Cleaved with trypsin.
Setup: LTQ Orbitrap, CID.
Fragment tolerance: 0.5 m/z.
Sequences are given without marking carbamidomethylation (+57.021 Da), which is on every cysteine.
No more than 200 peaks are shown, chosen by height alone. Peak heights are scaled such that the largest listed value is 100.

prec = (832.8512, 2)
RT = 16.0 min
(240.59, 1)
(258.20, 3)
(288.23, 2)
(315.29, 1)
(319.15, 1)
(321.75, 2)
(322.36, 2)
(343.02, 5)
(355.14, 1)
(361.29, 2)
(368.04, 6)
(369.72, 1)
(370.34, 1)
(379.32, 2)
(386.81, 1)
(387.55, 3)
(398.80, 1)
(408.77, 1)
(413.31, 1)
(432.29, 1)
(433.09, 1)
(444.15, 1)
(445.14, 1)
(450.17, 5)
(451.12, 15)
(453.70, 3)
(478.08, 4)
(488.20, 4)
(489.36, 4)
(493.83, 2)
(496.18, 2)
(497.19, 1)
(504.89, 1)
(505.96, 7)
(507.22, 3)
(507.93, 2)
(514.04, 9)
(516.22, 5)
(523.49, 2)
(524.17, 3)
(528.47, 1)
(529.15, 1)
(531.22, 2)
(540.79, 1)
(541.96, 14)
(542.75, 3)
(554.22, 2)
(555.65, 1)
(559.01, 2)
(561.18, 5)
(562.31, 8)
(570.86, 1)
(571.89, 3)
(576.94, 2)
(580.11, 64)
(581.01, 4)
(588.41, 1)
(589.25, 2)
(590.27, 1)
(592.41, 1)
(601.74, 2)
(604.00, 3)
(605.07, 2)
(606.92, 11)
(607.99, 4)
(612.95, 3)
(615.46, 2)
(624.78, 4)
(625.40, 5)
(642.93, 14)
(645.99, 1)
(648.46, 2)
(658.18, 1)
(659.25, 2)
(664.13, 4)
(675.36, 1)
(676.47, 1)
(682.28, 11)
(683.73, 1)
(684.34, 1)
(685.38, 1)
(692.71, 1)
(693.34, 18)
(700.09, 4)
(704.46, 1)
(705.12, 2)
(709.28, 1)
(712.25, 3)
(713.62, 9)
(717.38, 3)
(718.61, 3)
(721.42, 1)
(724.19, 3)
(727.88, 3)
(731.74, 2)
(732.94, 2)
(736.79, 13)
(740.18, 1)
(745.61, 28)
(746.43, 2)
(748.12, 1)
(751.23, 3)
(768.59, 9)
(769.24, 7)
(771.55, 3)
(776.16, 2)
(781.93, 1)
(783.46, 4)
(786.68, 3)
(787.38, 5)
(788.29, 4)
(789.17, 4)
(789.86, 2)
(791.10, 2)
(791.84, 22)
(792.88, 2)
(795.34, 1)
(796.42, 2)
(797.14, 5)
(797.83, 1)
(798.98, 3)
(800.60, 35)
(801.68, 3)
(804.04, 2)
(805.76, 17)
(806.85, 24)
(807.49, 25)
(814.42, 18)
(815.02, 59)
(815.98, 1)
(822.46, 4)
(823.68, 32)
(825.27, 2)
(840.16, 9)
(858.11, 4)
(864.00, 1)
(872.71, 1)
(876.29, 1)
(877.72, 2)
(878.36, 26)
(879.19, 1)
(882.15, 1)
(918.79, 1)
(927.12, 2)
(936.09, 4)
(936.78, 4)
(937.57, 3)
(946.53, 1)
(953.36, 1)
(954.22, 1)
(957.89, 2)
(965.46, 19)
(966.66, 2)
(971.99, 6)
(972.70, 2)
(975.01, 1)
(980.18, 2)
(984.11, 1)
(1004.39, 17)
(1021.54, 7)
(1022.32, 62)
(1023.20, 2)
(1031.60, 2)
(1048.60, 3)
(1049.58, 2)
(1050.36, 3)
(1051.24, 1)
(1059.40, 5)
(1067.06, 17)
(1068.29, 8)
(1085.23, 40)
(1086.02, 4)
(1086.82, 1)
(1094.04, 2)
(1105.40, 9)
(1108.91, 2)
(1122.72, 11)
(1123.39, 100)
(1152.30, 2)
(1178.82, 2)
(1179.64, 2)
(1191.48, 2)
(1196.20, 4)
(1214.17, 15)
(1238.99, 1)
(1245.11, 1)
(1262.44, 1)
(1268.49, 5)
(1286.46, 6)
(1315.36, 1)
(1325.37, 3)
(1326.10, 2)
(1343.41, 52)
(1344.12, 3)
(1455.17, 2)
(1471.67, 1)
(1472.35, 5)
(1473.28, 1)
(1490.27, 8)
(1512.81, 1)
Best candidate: SSM(ox)GYTGSANIEEM(ox)R
Confidence: 0.99
Mods: oxidation on M3 and oxidation on M14
Formula: C65H105N19O28S2
Monoisotopic mass: 1663.6818 Da
Mass error: +3.6 ppm
Cleavages seen: 10 of 14
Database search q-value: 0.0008
Neutral mass: 1663.688 Da
Peak labels: 451.12 y_3 | 580.11 y_4 | 693.34 y_5 | 807.49 y_6 | 878.36 y_7 | 965.46 y_8 | 1022.32 y_9 | 1123.39 y_10 | 562.31 y_10(2+) | 1286.46 y_11 | 745.61 y_13(2+) | 541.96 b_5 | 642.93 b_6 | 700.09 b_7 | 858.11 b_9 | 1085.23 b_11 | 1214.17 b_12 | 1004.39 y_9-H2O | 1105.40 y_10-H2O | 1268.49 y_11-H2O | 736.79 y_13-H2O(2+) | 524.17 b_5-H2O | 682.28 b_7-H2O | 769.24 b_8-H2O | 840.16 b_9-H2O | 514.04 a_5 | 1343.41 y_12 or b_13 | 823.68 prec-H2O(2+) | 581.01 y_4+i | 879.19 y_7+i | 966.66 y_8+i | 1023.20 y_9+i